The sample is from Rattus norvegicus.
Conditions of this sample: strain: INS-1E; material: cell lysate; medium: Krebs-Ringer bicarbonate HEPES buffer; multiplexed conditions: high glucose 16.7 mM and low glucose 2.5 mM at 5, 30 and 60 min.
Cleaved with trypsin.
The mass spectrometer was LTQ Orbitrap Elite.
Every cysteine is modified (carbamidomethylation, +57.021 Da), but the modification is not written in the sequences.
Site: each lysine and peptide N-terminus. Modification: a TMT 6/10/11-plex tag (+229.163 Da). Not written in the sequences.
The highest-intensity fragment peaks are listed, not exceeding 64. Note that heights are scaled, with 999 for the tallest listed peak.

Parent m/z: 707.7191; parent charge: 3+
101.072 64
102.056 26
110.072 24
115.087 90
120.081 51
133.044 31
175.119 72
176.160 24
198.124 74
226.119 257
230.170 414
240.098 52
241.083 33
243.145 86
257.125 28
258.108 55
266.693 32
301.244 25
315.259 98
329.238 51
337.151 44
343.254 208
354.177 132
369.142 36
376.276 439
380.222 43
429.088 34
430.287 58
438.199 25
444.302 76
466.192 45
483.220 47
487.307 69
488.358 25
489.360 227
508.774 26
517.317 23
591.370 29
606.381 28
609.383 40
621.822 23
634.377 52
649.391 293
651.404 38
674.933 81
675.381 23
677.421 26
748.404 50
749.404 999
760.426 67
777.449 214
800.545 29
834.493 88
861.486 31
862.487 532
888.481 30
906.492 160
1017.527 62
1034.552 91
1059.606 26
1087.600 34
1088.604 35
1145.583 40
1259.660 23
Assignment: ISGFDLPQQEQCLK
Match confidence: almost certain, 99%
Also possible: n/a
Precursor mass error: +0.6 ppm
Bond coverage: 12 of 13
Protein: Interferon gamma inducible protein, isoform CRA_a (Ifi47, A6HDU9)
Residues: 318-331
Organism: Rattus norvegicus
Observed mass: 2120.135 Da
Termini: one end was not made by the enzyme
Stretches of unproven order: P7-Q8
Peak annotations: 101.07 = imm. Q, 102.06 = imm. E, 120.08 = imm. F, 133.04 = imm. C(cam), 198.12 = int(PQ-CO), 226.12 = int(PQ), 230.17 = tag ion, 240.10 = int(QE-H2O), 257.13 = int(QQ), 258.11 = int(QE), 315.26 = a1, 343.25 = b1, 354.18 = int(PQQ), 376.28 = y1, 430.29 = b2, 483.22 = int(PQQE), 487.31 = b3, 489.36 = y2, 508.77 = y6-H2O++, 606.38 = a4, 621.82 = y8-NH3++, 634.38 = b4, 649.39 = y3, 749.40 = b5, 760.43 = y4-NH3, 777.45 = y4, 834.49 = a6, 862.49 = b6, 888.48 = y5-H2O, 906.49 = y5, 1017.53 = y6-NH3, 1034.55 = y6, 1059.61 = a8, 1087.60 = b8, 1088.60 = b8 M+1, 1145.58 = y7-NH3, 1259.66 = y8